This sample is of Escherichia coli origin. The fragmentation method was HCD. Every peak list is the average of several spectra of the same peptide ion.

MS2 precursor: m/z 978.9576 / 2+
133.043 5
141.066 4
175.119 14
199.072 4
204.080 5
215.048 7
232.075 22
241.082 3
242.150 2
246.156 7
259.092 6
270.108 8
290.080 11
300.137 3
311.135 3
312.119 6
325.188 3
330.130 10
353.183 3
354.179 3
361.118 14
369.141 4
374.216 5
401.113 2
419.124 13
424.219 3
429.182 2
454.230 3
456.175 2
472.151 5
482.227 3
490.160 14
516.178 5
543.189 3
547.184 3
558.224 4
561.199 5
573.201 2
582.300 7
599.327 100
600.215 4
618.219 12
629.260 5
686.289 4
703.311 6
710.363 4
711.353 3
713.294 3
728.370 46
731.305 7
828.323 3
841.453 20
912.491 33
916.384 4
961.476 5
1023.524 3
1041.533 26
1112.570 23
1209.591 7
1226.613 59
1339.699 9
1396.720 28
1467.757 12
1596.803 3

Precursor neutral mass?
1955.901 Da [(m/z − 1.00728) × 2].

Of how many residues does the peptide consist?
Peptide length = 18 residues.

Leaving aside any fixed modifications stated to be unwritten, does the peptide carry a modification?
Yes, this peptide carries carbamidomethylation on C2.

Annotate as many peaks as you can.
175.12 is y1 +R; 246.16 is y2 +A; 374.22 is y3 +Q; 599.33 is y5 +PQ; 728.37 is y6 +E; 841.45 is y7 +I; 912.49 is y8 +A; 1041.53 is y9 +E; 1112.57 is y10 +A; 1226.61 is y11 +N; 1339.70 is y12 +I; 1396.72 is y13 +G; 1467.76 is y14 +A; 1596.80 is y15 +E; 232.08 is b2 +AC[Carbamidomethyl]; 361.12 is b3 +E; 490.16 is b4 +E; 561.20 is b5 +A; 618.22 is b6 +G; 731.31 is b7 +I; 916.38 is b9 +NA; 582.30 is y5-NH3; 710.36 is y6-H2O; 1023.52 is y9-H2O; 1209.59 is y11-NH3; 472.15 is b4-H2O; 543.19 is b5-H2O; 713.29 is b7-H2O; 828.32 is b8-NH3; 204.08 is a2; 703.31 is a7; 241.08 is int. EE-H2O; 242.15 is int. AGI; 259.09 is int. EE; 290.08 is int. C[Carbamidomethyl]E; 312.12 is int. EEA-H2O; 330.13 is int. EEA; 354.18 is int. PQQ; 401.11 is int. C[Carbamidomethyl]EE-H2O; 419.12 is int. C[Carbamidomethyl]EE; 133.04 is C(cam) immonium

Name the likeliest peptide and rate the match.
AC[Carbamidomethyl]EEAGINAEAIEPQQAR
Match confidence: almost certain, 99%